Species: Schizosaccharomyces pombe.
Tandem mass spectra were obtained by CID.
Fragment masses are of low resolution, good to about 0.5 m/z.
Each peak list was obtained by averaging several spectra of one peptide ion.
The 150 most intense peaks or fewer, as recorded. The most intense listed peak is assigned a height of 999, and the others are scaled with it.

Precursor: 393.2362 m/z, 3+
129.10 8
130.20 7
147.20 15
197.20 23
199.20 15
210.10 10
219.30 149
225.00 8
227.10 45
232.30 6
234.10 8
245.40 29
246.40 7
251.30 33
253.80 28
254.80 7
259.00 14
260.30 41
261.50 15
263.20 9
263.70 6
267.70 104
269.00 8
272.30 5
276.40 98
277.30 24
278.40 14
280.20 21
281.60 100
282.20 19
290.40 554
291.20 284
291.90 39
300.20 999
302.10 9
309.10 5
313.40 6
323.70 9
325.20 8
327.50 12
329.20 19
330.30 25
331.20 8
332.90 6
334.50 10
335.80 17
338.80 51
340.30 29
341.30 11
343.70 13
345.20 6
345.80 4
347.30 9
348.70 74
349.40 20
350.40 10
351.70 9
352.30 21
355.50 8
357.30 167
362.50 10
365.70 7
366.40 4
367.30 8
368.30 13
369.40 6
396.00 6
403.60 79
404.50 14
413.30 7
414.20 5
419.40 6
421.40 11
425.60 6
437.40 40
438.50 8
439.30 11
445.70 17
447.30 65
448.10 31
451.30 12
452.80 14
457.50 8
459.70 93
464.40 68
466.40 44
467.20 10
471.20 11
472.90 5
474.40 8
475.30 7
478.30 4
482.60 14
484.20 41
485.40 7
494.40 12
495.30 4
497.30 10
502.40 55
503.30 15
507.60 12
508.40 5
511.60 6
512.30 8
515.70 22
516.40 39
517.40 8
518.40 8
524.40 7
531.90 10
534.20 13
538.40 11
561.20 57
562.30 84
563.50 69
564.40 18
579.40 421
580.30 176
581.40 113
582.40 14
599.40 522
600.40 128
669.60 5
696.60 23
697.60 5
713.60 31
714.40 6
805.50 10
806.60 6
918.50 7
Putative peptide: IHTINPELLK (very high)
Modified residues: none
Calculated monoisotopic mass: 1176.6867 Da
Explained intensity: 62%
Bonds covered: 7 of 9
Source protein: Probable 6-phosphogluconolactonase (SPCC16C4.10, O74455)
Location: 100-109
Protein's organism: Schizosaccharomyces pombe
Residues whose order the peaks leave open: I1-H2, E7-L8
Assigned peaks:
y5^2+ 300.20
b5^2+ 290.40
y5 599.40
b5 579.40
b5 isotope 580.30
y6^2+ 357.30
y5 isotope 600.40
b5-18^2+ or b5-17^2+ 281.60
b8^2+ 459.70
b5-17 562.30
y8^2+ 464.40
b4-18 447.30
y4 502.40
b6^2+ 338.80
y2 260.30
b9^2+ 516.40
b2 251.30
y6 713.60
b3 352.30
y4 isotope 503.30
y6 isotope 714.40